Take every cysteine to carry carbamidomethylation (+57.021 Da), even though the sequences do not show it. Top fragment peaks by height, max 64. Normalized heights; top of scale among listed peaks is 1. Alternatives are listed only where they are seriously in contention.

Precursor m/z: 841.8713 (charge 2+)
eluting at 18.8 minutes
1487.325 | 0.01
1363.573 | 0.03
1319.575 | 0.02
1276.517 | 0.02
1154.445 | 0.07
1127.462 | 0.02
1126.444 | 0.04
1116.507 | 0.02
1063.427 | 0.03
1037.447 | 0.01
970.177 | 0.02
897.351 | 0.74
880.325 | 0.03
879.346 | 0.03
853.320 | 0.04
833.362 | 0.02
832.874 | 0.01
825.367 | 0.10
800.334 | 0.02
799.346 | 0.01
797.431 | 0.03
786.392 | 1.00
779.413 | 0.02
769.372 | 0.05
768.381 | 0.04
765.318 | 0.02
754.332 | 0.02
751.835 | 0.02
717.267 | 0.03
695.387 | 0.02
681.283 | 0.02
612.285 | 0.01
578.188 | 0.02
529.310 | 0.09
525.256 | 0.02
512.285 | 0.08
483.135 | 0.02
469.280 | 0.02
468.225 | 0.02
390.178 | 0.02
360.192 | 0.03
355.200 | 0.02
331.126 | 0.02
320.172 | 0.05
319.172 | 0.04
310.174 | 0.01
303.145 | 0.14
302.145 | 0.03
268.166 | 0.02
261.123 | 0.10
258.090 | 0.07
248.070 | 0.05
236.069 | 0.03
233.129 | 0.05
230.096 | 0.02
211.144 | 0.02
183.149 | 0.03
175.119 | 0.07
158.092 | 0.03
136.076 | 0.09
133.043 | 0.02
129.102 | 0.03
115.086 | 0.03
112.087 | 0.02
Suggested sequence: YRSCNTDPCPLGSR
Confidence: 99%
PTMs: only the fixed ones
Elemental formula: C67H107N23O24S2
Calculated mass: 1681.7301 Da
Precursor error: -1.2 ppm
Share of listed intensity explained: 80%
Cleavages seen: 7 of 13
Order not shown by the fragments: Y1-R2, S3-C4, T6-D7, P8-C9, P10-L11, G12-S13
Assigned peaks:
y1: 175.12
y3: 319.17
y5: 529.31
y7: 786.39
y10: 1116.51
y12: 1363.57
b2: 320.17
b5: 681.28
b7: 897.35
b9: 1154.45
y1-NH3: 158.09
y3-NH3: 302.15
y5-NH3: 512.29
y7-H2O: 768.38
y7-NH3: 769.37
y13-NH3++: 751.84
b2-NH3: 303.15
b3-NH3: 390.18
b7-H2O: 879.35
b7-NH3: 880.33
a9: 1126.44
parent-H2O++: 832.87
parent-NH3++: 833.36
int PL-CO: 183.15
int PL: 211.14
int PC-CO: 230.10
int SC: 248.07
int PC: 258.09
int PLG: 268.17
int NTD: 331.13
int PLGS: 355.20
int PCPL: 468.23
int PCPLGS: 612.29
imm(R-NH3): 112.09
imm(C(cam)): 133.04
imm(Y): 136.08

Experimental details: Peptides were fragmented with HCD. Origin: chemical peptide synthesis.